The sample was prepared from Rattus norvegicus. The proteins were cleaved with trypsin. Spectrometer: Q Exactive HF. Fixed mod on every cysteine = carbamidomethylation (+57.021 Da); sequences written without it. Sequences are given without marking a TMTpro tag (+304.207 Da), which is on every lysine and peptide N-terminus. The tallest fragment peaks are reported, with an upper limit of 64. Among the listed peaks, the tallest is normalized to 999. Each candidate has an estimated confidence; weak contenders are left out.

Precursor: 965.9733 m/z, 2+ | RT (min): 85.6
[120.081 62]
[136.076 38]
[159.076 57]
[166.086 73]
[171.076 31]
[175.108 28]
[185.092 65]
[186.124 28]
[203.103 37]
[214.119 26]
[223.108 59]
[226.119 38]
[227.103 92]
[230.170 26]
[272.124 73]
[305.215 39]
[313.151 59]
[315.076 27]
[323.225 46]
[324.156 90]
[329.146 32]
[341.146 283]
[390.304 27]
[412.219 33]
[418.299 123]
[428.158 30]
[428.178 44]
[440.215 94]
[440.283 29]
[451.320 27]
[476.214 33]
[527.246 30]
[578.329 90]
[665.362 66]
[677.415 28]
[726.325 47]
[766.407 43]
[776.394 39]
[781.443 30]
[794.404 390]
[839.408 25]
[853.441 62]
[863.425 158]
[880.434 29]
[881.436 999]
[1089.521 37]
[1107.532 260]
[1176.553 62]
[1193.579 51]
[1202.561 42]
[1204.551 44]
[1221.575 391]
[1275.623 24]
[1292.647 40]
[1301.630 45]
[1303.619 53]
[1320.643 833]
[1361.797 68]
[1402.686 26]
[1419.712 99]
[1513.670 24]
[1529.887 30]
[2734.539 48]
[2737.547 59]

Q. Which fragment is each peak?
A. 166.086 [y1] | 223.108 [y2] | 324.156 [y3] | 418.299 [b1] | 578.329 [b2] | 665.362 [b3] | 794.404 [b4] | 881.436 [b5] | 1107.532 [b7] | 1221.575 [b8] | 1320.643 [b9] | 1419.712 [b10] | 776.394 [b4-H2O] | 863.425 [b5-H2O] | 1089.521 [b7-H2O] | 1204.551 [b8-NH3] | 1303.619 [b9-NH3] | 1402.686 [b10-NH3] | 390.304 [a1] | 766.407 [a4] | 853.441 [a5] | 1193.579 [a8] | 1292.647 [a9] | 159.076 [internal TG] | 175.108 [internal TT-CO] | 185.092 [internal SP] | 186.124 [internal NV-CO] | 203.103 [internal TT] | 214.119 [internal NV] | 227.103 [internal PE] | 341.146 [internal PEN] | 428.178 [internal SPEN] | 440.215 [internal PENV] | 120.081 [Imm-F] | 305.215 [intact tag]

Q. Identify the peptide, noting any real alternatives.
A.
1. LCSESPENVVSTTGF | 99%

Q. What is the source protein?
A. ADP-ribosylation factor like GTPase 15 (Arl15, A0ABK0LJG8), residues 105 to 119 (shared; other genes: 1).

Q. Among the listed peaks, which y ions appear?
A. y1, y2 and y3.